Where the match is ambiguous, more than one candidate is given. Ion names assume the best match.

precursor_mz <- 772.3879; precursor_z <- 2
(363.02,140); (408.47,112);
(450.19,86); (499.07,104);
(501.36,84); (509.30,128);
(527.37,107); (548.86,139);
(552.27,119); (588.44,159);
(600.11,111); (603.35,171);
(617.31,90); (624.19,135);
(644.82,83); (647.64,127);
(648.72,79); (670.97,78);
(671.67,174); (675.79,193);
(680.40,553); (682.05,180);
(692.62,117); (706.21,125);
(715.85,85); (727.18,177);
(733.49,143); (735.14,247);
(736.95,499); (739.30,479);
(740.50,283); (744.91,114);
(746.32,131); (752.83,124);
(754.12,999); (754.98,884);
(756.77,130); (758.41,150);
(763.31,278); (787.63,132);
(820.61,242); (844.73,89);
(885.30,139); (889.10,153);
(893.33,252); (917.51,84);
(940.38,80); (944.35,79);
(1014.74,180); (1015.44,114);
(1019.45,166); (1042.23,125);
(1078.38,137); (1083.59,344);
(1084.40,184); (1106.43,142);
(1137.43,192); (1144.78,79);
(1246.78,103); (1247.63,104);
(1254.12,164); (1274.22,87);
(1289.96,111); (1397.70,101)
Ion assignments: y4 at 509.30, y6 +ET at 739.30, y10 at 1083.59, y11 +Y at 1246.78, y12^2 +L at 680.40, y13^2 +A at 715.85, b7 at 706.21, b13 at 1397.70, precursor-H2O^2 at 763.31, y10 iso1 at 1084.40
Sequence: IALYGSTVETTNM(+15.99)K
Confidence in the match: 0.99
Calculated monoisotopic mass: 1542.7600 Da; Precursor error: +0.8 ppm; Bond coverage: 8 of 13; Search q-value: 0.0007; Measured neutral mass: 1542.761 Da

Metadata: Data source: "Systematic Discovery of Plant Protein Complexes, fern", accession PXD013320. The biological material was derived from Ceratopteris richardii. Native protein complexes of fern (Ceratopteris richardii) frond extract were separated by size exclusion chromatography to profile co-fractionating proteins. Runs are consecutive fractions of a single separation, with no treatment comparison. Recorded for this sample: run type: fraction series; material: frond extract; extract: native extract, size exclusion chromatography. Proteins were proteolysed with trypsin. MS instrument: Orbitrap Fusion. MS2 resolution: low (0.5 m/z tolerance).